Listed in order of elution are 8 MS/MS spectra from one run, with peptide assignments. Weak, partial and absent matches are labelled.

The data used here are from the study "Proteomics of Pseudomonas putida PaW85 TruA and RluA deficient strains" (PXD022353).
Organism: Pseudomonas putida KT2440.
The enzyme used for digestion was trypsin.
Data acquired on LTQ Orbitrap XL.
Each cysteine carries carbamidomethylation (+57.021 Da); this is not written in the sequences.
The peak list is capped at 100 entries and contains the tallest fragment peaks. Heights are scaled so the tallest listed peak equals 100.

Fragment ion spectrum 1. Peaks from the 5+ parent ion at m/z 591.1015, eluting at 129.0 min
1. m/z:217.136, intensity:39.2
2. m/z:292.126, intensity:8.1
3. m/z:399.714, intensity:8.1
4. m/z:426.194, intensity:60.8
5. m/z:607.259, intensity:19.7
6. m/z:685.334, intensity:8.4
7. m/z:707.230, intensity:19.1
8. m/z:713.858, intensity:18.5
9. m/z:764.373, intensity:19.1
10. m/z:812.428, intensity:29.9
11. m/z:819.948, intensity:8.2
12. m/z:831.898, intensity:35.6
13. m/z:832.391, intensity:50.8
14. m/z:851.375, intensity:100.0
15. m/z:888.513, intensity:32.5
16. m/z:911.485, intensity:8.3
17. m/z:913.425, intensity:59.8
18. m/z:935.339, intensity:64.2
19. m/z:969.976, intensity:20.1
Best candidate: VLDKMDEKVNLHGGAIALGHPFGCSGAR via the M+2 peak (0.50) or VLDKMDEKVN(+0.98)LHGGAIALGHPFGCSGAR via the M+1 peak (0.05)
Deamidation and a 13C precursor both add about 1 Da.
Neutral mass: 2950.471 Da (M+2 peak)
Fragment ions (first sequence): 607.259 y(6); 851.375 y(8) +PF; 426.194 y(8)^2; 764.373 y(16)^2; 685.334 b(6)-17

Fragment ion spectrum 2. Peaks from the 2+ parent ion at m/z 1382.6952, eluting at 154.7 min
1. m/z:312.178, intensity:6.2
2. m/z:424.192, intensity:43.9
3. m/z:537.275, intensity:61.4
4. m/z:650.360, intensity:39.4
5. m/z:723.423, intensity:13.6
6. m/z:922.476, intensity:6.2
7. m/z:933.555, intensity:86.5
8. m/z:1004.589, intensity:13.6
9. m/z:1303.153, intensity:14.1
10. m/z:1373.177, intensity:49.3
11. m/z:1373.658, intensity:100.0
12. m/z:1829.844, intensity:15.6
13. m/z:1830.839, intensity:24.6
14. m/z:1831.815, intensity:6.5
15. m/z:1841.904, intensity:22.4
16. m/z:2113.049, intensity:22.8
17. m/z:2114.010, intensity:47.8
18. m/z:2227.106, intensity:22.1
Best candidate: ASHQIISNASCTTNCLAPIAQVLHR via the M+2 peak (0.45) or ASHQIISNASCTTN(+0.98)CLAPIAQVLHR via the M+1 peak (0.45)
Deamidation and a 13C precursor both add about 1 Da.
Neutral mass: 2763.376 Da (M+2 peak)
Fragment ions (first sequence): 312.178 y(2) +HR; 723.423 y(6); 933.555 y(8) +PI; 1004.589 y(9) +A; 2113.049 y(19); 424.192 b(4); 537.275 b(5) +I; 650.360 b(6) +I; 922.476 b(9) +SNA; 1829.844 b(17); 1373.177 precursor-17^2; 1830.839 b(17)+i

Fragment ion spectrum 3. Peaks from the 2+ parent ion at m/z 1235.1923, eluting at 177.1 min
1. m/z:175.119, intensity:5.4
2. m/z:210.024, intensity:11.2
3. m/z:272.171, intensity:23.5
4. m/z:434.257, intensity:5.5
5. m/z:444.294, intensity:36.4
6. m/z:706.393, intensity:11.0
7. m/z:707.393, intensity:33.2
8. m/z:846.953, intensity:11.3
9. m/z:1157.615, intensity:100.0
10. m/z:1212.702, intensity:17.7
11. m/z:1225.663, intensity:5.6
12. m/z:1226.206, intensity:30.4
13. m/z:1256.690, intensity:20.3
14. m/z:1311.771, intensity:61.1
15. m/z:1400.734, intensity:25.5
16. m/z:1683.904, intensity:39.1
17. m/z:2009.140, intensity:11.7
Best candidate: LLDMLAKGELKVPAINVNDSVTK via the M+1 peak (0.60)
Neutral mass: 2468.370 Da (M+1 peak)
Fragment ions: 434.257 y(4); 1157.615 y(11); 1256.690 y(12) +V; 1683.904 y(16); 1212.702 b(11); 1311.771 b(12) +V

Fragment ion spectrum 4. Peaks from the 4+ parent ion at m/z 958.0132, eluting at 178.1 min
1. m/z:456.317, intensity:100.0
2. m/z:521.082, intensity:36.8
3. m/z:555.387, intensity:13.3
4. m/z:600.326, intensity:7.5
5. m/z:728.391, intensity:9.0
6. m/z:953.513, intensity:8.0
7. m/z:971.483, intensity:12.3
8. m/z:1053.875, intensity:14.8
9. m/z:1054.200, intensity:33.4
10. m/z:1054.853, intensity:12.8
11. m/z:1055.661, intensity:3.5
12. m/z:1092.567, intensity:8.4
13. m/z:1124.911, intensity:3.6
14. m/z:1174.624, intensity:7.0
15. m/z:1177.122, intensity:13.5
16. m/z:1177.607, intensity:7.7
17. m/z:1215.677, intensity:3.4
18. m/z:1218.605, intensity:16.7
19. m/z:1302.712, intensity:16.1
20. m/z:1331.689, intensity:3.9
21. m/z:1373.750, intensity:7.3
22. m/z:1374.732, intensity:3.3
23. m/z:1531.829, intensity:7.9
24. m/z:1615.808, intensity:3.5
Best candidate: GALKNIVHGIN(+0.98)HGEISADDKIISAASCTTNAIVPVLK via the M+1 peak (0.40) or GALKN(+0.98)IVHGINHGEISADDKIISAASCTTNAIVPVLK via the M+1 peak (0.40) or GALKNIVHGINHGDITADDKIISAASCTTNAIVPVLK via the M+2 peak (0.05) or GALKNIVHGINHGEISADDKIISAASCTTNAIVPVLK via the M+2 peak (0.05)
Neutral mass: 3828.024 Da (M+1 peak)
Fragment ions (first sequence): 456.317 y(4); 555.387 y(5) +V; 1055.661 y(10); 1215.677 y(11) +C; 1302.712 y(12) +S; 1373.750 y(13) +A; 1531.829 y(15) +SA; 1092.567 b(21)^2; 1054.200 b(31)^3; 1124.911 b(33)^3 +IV; 953.513 precursor-17^4

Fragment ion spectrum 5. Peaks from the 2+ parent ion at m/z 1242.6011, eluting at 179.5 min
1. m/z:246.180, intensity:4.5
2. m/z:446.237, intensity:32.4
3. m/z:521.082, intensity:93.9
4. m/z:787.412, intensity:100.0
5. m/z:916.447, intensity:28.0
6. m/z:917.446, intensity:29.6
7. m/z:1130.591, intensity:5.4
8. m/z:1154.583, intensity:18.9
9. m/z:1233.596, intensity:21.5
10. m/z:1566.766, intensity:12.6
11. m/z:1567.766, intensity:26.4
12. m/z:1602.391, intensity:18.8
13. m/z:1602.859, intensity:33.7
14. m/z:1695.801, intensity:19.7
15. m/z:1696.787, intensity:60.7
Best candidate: AGTGMELKEGMTFTIEPMINQGK via the M+1 peak (0.90)
Modifications: none
Share of listed intensity explained: 66%
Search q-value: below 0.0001
Neutral mass: 2483.188 Da (M+1 peak)
Residues the ladder does not order: A1-K8, G10-F13, T14-I15, P17-I19, N20-K23
Fragment ions: 446.237 y(4); 787.412 y(7) +PMI; 916.447 y(8) +E; 1130.591 y(10) +TI; 1566.766 y(14); 1695.801 y(15) +E; 917.446 b(9); 1567.766 b(15); 1696.787 b(16) +E; 1233.596 precursor-17^2

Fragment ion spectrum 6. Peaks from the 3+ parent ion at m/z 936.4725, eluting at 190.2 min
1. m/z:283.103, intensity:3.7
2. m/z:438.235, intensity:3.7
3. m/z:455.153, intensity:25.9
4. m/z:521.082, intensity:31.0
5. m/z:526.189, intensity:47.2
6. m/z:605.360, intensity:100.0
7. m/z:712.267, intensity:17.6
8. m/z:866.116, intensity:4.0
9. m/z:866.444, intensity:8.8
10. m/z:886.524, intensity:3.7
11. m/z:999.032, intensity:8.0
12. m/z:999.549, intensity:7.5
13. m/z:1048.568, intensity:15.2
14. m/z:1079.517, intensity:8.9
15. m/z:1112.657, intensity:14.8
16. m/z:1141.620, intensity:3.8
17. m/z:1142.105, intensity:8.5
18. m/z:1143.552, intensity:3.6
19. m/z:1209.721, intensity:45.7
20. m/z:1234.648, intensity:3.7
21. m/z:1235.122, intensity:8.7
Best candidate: AN(-17.03)NGDAWVEAAGKEMAPPQISAEVLKK (0.20) or ANN(-17.03)GDAWVEAAGKEMAPPQISAEVLKK (0.20)
The site of the modification is ambiguous.
Neutral mass: 2806.396 Da
Fragment ions (first sequence): 1112.657 y(10); 1209.721 y(11) +P; 605.360 y(11)^2; 999.032 y(19)^2; 1048.568 y(20)^2 +V; 1141.620 y(21)^2 +W; 1234.648 y(23)^2 +DA; 283.103 b(3) +AN(-17.03)N; 455.153 b(5) +GD; 526.189 b(6) +A; 712.267 b(7) +W

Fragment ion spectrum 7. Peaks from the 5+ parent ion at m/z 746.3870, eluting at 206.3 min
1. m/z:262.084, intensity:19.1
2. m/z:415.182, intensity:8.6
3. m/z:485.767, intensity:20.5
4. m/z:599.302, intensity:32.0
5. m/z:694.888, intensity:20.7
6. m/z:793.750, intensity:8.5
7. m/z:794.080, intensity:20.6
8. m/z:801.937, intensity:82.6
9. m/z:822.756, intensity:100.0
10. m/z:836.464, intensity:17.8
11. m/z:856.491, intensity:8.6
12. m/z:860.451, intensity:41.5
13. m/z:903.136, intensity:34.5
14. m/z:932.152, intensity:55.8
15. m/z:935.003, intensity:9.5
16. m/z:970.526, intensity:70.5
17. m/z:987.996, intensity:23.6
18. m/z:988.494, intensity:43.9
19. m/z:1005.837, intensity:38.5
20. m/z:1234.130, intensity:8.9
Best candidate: ADVEALLGYSGALSDFTFSAGKHPALHPGQTAVIER via the M+2 peak (0.90)
Modifications: none
Share of listed intensity explained: 63%
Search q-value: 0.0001
Neutral mass: 3726.899 Da (M+2 peak)
Residues the ladder does not order: A1-E4, A5-L6, L7-Y9, G11-A12, D15-F18, S19-H23, P24-H27, P28-R36
Fragment ions: 970.526 y(9); 485.767 y(9)^2; 694.888 y(13)^2; 935.003 y(18)^2; 793.750 y(22)^3; 822.756 y(23)^3 +S; 860.451 y(24)^3 +L; 903.136 y(26)^3 +GA; 932.152 y(27)^3 +S; 415.182 b(4); 599.302 b(6) +AL; 794.080 y(22)^3+i

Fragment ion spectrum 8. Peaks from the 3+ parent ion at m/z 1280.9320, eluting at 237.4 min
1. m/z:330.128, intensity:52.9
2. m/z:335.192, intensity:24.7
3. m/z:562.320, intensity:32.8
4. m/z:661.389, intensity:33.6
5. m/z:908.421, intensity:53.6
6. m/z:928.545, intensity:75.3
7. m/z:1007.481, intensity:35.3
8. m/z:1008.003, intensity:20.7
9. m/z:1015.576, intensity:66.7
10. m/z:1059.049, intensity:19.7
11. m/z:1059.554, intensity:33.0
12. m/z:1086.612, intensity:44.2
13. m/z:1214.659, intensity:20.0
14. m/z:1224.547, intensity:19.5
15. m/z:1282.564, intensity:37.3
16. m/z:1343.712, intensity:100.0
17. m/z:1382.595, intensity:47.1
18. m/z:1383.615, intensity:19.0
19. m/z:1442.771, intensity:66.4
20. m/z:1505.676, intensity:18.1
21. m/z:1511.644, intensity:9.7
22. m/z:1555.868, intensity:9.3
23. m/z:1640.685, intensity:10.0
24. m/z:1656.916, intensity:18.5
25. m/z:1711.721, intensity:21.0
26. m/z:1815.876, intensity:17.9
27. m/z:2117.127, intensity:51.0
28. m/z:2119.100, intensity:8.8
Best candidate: AQDAVLVAHYYCDPVIQALAEETGGCVADSLEM(+15.99)AR via the M+2 peak (0.90)
Modifications: oxidation on M33
Share of listed intensity explained: 30%
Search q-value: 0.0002
Neutral mass: 3839.774 Da (M+2 peak)
Residues the ladder does not order: A1-I16, Q17-A18, T23-G24, G25-C26, A28-R35
Fragment ions: 908.421 y(8); 1007.481 y(9) +V; 1224.547 y(11) +GC; 1382.595 y(13) +TG; 1511.644 y(14) +E; 1640.685 y(15) +E; 1711.721 y(16) +A; 1815.876 b(16); 1008.003 b(18)^2 +QA; 330.128 internal AEE